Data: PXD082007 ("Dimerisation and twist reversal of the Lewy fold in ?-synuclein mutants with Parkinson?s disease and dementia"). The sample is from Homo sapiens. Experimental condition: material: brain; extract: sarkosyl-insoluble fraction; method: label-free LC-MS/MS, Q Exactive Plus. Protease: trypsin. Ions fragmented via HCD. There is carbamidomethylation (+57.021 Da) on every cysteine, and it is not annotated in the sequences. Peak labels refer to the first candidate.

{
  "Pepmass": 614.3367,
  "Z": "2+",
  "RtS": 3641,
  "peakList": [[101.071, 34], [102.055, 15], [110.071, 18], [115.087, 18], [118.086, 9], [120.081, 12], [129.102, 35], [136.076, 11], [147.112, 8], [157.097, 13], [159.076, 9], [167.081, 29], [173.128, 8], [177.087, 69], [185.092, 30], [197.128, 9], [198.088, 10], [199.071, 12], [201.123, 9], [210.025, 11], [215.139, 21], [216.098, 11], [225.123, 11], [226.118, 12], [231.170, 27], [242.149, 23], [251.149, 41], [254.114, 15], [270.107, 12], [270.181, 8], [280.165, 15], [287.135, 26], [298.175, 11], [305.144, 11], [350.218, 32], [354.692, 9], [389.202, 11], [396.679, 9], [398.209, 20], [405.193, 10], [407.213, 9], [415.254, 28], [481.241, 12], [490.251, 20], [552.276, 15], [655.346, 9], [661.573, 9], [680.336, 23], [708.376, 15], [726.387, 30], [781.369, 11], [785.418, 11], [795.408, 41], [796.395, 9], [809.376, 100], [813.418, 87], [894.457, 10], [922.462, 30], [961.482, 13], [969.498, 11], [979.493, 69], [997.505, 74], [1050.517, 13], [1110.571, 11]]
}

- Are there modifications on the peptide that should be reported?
  The answer is no.

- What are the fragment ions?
  101.071 = imm. Q, 102.055 = a_1, 118.086 = y_1, 215.139 = a_2, 225.123 = b_2-H2O, 231.170 = y_2, 280.165 = internal-PSI-H2O, 287.135 = internal-QAS, 298.175 = internal-PSI, 354.692 = b_6-H2O++, 398.209 = b_7-H2O++, 407.213 = b_7++, 415.254 = y_4, 490.251 = b_9-H2O++, 655.346 = b_5, 708.376 = b_6-H2O, 726.387 = b_6, 795.408 = b_7-H2O, 796.395 = b_7-NH3, 813.418 = b_7, 979.493 = b_9-H2O, 997.505 = b_9

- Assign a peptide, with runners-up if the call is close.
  {"ELQRQASPSIV": 0.99}